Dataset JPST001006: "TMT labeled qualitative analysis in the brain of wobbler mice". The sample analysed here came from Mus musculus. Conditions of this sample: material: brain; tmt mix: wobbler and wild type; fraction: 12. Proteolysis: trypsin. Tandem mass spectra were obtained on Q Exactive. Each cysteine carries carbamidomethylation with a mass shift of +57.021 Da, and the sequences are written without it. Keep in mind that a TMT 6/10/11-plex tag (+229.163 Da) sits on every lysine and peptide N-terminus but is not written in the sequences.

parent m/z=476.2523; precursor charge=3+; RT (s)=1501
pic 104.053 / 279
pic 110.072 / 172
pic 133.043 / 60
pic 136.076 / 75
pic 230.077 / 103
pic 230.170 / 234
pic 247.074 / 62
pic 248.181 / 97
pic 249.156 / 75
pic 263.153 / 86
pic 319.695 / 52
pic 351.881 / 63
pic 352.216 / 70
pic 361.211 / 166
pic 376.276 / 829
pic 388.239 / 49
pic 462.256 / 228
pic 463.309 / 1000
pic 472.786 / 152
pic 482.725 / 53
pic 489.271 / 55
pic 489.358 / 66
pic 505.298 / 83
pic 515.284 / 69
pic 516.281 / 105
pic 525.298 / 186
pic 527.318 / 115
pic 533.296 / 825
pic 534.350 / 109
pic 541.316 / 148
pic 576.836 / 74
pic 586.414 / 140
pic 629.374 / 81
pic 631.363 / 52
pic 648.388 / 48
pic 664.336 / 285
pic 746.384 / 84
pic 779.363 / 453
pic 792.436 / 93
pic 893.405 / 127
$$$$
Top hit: MTAMDNASK
Match confidence: 99%
Not ruled out: none close
Calculated mass: 1425.7362 Da
Cleavages seen: 8 of 8
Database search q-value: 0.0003
Taxon: Mus musculus
Observed mass: 1425.735 Da
Order not shown by the fragments: none
Peak labels:
- 376.276: y(1)
- 463.309: y(2)
- 534.350: y(3)
- 648.388: y(4)
- 361.211: b(1)
- 462.256: b(2)
- 533.296: b(3)
- 664.336: b(4)
- 779.363: b(5)
- 893.405: b(6)
- 631.363: y(4)-NH3
- 746.384: y(5)-NH3
- 515.284: b(3)-H2O
- 505.298: a(3)
- 230.077: internal-DN
- 247.074: internal-MD
- 104.053: imm(M)
- 230.170: whole tag